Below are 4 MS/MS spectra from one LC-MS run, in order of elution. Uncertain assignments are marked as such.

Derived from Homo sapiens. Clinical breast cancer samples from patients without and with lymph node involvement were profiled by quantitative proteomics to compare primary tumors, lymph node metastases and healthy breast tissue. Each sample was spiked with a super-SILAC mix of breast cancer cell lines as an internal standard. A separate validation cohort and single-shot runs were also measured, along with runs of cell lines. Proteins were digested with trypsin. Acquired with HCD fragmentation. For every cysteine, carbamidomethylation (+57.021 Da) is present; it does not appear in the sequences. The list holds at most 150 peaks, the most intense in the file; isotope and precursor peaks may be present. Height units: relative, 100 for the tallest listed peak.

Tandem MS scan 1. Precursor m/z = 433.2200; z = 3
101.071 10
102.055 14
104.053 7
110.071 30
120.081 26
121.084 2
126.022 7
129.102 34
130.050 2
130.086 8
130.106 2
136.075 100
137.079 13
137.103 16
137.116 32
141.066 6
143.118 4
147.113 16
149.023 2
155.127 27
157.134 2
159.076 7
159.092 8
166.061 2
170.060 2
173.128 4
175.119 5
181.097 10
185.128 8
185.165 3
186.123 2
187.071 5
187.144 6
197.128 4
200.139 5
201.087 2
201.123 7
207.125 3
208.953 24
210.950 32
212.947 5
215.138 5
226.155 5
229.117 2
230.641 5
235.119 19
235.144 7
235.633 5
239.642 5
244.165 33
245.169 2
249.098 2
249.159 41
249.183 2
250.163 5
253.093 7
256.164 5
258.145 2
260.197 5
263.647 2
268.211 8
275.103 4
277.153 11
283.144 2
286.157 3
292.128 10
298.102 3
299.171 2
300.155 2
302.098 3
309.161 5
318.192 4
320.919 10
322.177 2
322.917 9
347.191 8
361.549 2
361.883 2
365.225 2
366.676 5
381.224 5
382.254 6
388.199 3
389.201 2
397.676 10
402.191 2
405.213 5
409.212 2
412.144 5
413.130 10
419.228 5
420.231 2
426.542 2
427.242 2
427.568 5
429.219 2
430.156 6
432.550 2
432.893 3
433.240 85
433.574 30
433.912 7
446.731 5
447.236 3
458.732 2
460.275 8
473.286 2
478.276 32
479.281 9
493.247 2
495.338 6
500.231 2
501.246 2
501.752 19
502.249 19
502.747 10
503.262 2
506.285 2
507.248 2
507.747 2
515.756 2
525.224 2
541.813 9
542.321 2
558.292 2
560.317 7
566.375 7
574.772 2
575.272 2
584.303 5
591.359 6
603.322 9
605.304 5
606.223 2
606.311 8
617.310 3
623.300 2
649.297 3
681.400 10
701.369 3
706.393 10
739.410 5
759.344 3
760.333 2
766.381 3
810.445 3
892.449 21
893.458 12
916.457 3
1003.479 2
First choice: IYQGEDLPHPK picked at isotope +1 (confidence 55%); else IYQ[+0.9840]GEDLPHPK (confidence 30%)
The extra dalton could be deamidation or an isotope peak.
Fragment assignments under the best match: 101.071 imm. Q, 102.055 imm. E, 110.071 imm. H, 129.102 y1-H2O, 130.086 y1-NH3, 130.106 y1-H2O isotope, 136.075 imm. Y, 137.079 imm. Y isotope, 147.113 y1, 226.155 y2-H2O, 239.642 y4 2+, 244.165 y2, 245.169 y2 isotope, 249.159 a2, 250.163 a2 isotope, 277.153 b2, 302.098 GED internal, 381.224 y3, 405.213 b3, 409.212 y7-H2O 2+, 430.156 QGED internal, 432.893 precursor 3+, 446.731 y8 2+, 447.236 y8 2+ isotope, 478.276 y4, 479.281 y4 isotope, 501.752 y9-H2O 2+, 502.249 y9-NH3 2+, 502.747 y9-NH3 2+ isotope, 591.359 y5, 706.393 y6, 892.449 y8, 893.458 y8 isotope, 1003.479 y9-NH3

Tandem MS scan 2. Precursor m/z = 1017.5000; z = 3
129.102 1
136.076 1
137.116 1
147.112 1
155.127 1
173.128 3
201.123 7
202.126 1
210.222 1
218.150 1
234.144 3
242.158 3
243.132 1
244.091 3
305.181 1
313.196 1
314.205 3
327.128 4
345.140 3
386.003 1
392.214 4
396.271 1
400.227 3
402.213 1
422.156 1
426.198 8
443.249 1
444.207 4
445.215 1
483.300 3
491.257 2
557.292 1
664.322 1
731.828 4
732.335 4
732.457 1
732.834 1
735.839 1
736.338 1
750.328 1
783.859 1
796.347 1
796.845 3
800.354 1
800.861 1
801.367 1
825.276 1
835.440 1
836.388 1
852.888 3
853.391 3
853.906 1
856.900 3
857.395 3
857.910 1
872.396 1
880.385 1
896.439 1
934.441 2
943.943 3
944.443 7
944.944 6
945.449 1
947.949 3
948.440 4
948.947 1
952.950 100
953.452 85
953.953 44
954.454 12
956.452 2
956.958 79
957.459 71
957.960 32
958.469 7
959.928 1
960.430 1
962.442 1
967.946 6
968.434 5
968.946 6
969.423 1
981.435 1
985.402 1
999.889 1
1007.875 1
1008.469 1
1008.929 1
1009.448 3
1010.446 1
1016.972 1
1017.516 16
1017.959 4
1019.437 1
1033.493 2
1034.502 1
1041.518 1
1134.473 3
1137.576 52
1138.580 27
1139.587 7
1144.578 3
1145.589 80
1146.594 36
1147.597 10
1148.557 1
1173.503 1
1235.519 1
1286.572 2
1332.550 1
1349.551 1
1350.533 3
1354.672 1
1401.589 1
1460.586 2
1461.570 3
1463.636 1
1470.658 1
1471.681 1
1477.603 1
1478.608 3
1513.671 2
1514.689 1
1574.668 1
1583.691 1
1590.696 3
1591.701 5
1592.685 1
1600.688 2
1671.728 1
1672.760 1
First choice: [+42.0106]-LEQEIATYRSLLEGQEDHYNNLSASK (confidence 90%)
Fragment assignments: 129.102 y1-H2O, 136.076 imm. Y, 147.112 y1, 234.144 y2, 305.181 y3, 314.205 SLL internal, 392.214 y4, 443.249 SLLE internal, 731.828 y13 2+, 732.335 y13 2+ isotope, 732.834 y13 2+ 2nd isotope, 796.347 y14 2+, 852.888 y15 2+, 853.391 y15 2+ isotope, 896.439 y8, 943.943 y17-H2O 2+, 944.443 y17-NH3 2+, 944.944 y17-NH3 2+ isotope, 945.449 y17-NH3 2+ 2nd isotope, 952.950 y17 2+, 953.452 y17 2+ isotope, 953.953 y17 2+ 2nd isotope, 954.454 y17 2+ 3rd isotope, 1033.493 y9, 1034.502 y9 isotope, 1574.668 y14-NH3, 1591.701 y14

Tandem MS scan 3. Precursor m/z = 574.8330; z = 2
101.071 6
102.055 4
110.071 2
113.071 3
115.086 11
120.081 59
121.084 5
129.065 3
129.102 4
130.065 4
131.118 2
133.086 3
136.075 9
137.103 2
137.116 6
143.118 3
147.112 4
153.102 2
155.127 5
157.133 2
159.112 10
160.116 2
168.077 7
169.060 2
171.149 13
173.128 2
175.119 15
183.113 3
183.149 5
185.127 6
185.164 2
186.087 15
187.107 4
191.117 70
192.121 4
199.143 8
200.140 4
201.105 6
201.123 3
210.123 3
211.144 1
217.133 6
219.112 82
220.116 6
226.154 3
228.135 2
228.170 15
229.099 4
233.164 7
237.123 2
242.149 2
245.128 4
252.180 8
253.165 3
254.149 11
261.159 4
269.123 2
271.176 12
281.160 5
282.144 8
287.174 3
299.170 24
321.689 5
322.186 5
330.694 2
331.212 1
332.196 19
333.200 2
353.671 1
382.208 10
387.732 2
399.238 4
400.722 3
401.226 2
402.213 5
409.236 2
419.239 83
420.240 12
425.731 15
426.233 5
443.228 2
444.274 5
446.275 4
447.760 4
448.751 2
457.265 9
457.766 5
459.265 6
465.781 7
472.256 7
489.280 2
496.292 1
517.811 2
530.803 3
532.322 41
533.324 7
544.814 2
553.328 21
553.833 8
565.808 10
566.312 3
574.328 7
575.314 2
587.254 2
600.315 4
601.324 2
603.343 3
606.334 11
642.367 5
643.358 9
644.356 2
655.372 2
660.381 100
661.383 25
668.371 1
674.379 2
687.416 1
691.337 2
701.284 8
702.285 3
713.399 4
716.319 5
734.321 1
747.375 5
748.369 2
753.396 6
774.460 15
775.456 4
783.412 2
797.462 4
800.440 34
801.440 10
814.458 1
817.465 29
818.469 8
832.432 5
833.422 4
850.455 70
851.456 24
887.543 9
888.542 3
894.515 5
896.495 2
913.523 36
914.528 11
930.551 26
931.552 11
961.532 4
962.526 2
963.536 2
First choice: AFLR[+0.9840]QLPFR (confidence 99%)
Fragment assignments: 101.071 imm. Q, 120.081 imm. F, 121.084 imm. F isotope, 175.119 y1, 183.149 LP-CO internal, 191.117 a2, 192.121 a2 isotope, 211.144 LP internal, 217.133 PF-CO internal, 219.112 b2, 220.116 b2 isotope, 233.164 FL-CO internal, 242.149 QL internal, 245.128 PF internal, 261.159 FL internal, 271.176 LR[+0.9840] internal, 322.186 y2, 330.694 y5 2+, 332.196 b3, 333.200 b3 isotope, 400.722 y6-NH3 2+, 401.226 y3-H2O, 402.213 y3-NH3, 409.236 y6 2+, 419.239 y3, 420.240 y3 isotope, 457.265 y7-NH3 2+, 457.766 y7-NH3 2+ isotope, 465.781 y7 2+, 472.256 b4-NH3, 489.280 b4, 530.803 y8-NH3 2+, 532.322 y4, 533.324 y4 isotope, 600.315 b5-NH3, 643.358 y5-NH3, 644.356 y5-NH3 isotope, 660.381 y5, 661.383 y5 isotope, 713.399 b6-NH3, 800.440 y6-NH3, 801.440 y6-NH3 isotope, 817.465 y6, 818.469 y6 isotope, 913.523 y7-NH3, 914.528 y7-NH3 isotope, 930.551 y7, 931.552 y7 isotope

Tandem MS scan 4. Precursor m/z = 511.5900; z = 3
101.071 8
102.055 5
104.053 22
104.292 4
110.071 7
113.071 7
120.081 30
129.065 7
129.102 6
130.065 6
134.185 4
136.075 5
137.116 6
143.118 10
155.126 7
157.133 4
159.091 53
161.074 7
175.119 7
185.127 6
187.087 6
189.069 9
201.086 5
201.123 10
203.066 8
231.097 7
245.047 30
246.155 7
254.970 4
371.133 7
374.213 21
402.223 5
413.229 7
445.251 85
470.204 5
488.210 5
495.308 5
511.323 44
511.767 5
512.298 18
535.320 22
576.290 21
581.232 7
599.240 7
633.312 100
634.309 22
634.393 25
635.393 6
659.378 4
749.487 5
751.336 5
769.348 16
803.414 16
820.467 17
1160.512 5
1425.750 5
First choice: EAWTELGLGMAQAR (confidence 99%)
Fragment assignments: 101.071 imm. Q, 102.055 a1, 104.053 imm. M, 159.091 imm. W, 161.074 GM-CO internal, 175.119 y1, 189.069 GM internal, 201.086 b2, 231.097 TE internal, 246.155 y2, 374.213 y3, 445.251 y4, 470.204 b4-H2O, 488.210 b4, 576.290 y5, 599.240 b5-H2O, 633.312 y6, 769.348 b7-H2O, 803.414 y8